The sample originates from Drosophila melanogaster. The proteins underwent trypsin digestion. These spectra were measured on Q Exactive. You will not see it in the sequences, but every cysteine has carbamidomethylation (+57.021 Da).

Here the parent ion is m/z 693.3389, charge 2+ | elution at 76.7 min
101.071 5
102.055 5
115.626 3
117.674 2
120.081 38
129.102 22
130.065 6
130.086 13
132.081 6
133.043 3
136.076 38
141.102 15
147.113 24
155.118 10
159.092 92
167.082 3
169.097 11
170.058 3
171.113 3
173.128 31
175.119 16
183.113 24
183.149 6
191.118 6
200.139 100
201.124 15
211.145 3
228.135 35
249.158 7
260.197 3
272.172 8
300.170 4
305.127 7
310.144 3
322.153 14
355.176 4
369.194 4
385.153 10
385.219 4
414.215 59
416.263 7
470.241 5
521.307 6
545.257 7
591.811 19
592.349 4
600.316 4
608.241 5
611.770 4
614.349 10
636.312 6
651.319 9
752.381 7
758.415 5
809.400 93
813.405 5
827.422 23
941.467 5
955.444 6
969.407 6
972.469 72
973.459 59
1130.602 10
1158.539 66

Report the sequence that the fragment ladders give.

The 2+ precursor ion, m/z 693.3389, has neutral mass 1384.663 Da.

The y-ion series, read from the C-terminus, with a start of 19.018 (water plus a proton):
y1 147.113: +128.095 = K
y2 260.197: +113.084 = L/I
y4 521.307: +261.110 = tentatively F + N, order unknown
y5 592.349: +71.042 = A
y6 752.381: +160.032 = C(+57.02)
y7 809.400: +57.019 = G
y8 972.469: +163.069 = Y
y9 1158.539: +186.070 = W
Difference between MH+ and the last y ion: 227.13 = tentatively A + R, or L/I + N, or Q + V, order unknown

Beginning at a proton (1.007), read the b ions from the N-terminus:
b2 228.135: +227.128 = tentatively A + R, or L/I + N, or Q + V, order unknown
b3 414.215: +186.080 = W

Sequence with mass gaps: (227.128 Da)WYGCA(261.110 Da)LK. Read L as L or I.

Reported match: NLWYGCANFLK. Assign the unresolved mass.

NL accounts for the 227.128 gap (calc. 227.127).
NF accounts for the 261.110 gap (calc. 261.111).
Total: 1384.660 Da calculated, 1384.663 Da from the precursor.

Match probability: 99%
Annotated peaks: 200.14 -> a2; 809.40 -> y7; 159.09 -> imm W; 972.47 -> y8; 1158.54 -> y9; 414.22 -> b3; 136.08 -> imm Y; 120.08 -> imm F; 228.14 -> b2; 147.11 -> y1; 129.10 -> y1-18; 130.09 -> y1-17; 752.38 -> y6; 521.31 -> y4; 636.31 -> y10^2; 955.44 -> y8-17; 592.35 -> y5; 300.17 -> int LW; 260.20 -> y2; 133.04 -> imm C(cam)